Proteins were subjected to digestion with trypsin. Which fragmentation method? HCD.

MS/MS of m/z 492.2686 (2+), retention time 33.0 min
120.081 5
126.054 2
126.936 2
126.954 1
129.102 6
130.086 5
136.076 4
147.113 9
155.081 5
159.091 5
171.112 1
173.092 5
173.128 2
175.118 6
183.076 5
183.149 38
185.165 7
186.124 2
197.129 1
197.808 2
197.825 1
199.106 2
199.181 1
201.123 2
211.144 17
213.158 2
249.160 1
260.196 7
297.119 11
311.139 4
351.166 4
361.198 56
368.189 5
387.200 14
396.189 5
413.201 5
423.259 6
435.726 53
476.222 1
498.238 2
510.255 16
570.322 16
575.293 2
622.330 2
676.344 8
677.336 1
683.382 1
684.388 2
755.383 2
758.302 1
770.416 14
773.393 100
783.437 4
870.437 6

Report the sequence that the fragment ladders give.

Precursor (2+) at m/z 492.2686: neutral mass 982.523 Da.

In the y series, reading runs from the C-terminus and begins at water plus a proton (19.018):
y1 175.118: +156.100 = R
y2 361.198: +186.080 = W
y3 476.222: +115.024 = D
y4 575.293: +99.071 = V
y5 676.344: +101.051 = T
y6 773.393: +97.049 = P
Subtracting the last y ion from MH+: 210.14 = a gap that fits L/I + P (order open)

Result: {210.14}PTVDWR, incomplete where a mass is shown.

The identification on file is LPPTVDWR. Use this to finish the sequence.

- LP: calculated 210.137, observed 210.14
Calculated mass 982.524 Da; observed 982.523 Da.

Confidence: 99%
What each peak is:
  175.12 y(1)
  361.20 y(2)
  476.22 y(3)
  575.29 y(4)
  676.34 y(5)
  773.39 y(6)
  387.20 y(6)^2
  435.73 y(7)^2
  211.14 b(2)
  755.38 y(6)-H2O
  183.15 a(2)
  171.11 int PT-CO
  173.13 int TV-CO
  199.11 int PT
  201.12 int TV
  413.20 int PTVD
  510.26 int PPTVD
  159.09 imm. W